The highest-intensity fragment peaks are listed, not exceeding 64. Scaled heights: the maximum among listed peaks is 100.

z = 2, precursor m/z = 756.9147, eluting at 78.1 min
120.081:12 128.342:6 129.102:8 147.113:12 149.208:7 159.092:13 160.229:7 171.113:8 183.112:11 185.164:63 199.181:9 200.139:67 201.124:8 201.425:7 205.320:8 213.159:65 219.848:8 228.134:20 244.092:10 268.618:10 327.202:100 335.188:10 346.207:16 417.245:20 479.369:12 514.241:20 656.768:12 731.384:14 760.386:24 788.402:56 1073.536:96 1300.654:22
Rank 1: LVNIGDLGGWAAAQK
Confidence in the match: 0.99
Molecular formula: C68H109N19O20; Calculated monoisotopic mass: 1511.8096 Da; Mass error: +3.4 ppm; Backbone bonds with an ion: 8 of 14; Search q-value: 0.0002; From protein: ABC transporter permease (THSYN_05020, A0A2K8U494); Species: Candidatus Thiodictyon; Residues the ladder does not order: L1-V2, G5-L7, G9-A11, A13-Q14
Ions assigned:
120.081 12 n/a
128.342 6 n/a
129.102 8 y1-H2O
147.113 12 y1
149.208 7 n/a
159.092 13 immonium W
160.229 7 n/a
171.113 8 IG internal
183.112 11 n/a
185.164 63 a2
199.181 9 n/a
200.139 67 NI-CO internal
201.124 8 n/a
201.425 7 n/a
205.320 8 n/a
213.159 65 b2
219.848 8 n/a
228.134 20 NI internal
244.092 10 n/a
268.618 10 n/a
327.202 100 b3
335.188 10 n/a
346.207 16 y3
417.245 20 y4
479.369 12 n/a
514.241 20 n/a
656.768 12 n/a
731.384 14 y7
760.386 24 n/a
788.402 56 y8
1073.536 96 y11
1300.654 22 y13

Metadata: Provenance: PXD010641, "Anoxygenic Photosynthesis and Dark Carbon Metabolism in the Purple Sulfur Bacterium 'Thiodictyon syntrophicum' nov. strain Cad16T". The sample originates from Candidatus Thiodictyon syntrophicum str. Cad16. Sample conditions: strain: Cad16T; genome: GCA_002813775.1; material: cells from in situ dialysis bag culture; medium: autotrophic Pfennig's medium II; setting: Lake Cadagno chemocline, in situ. The protease used was trypsin. Acquired on Q Exactive with HCD.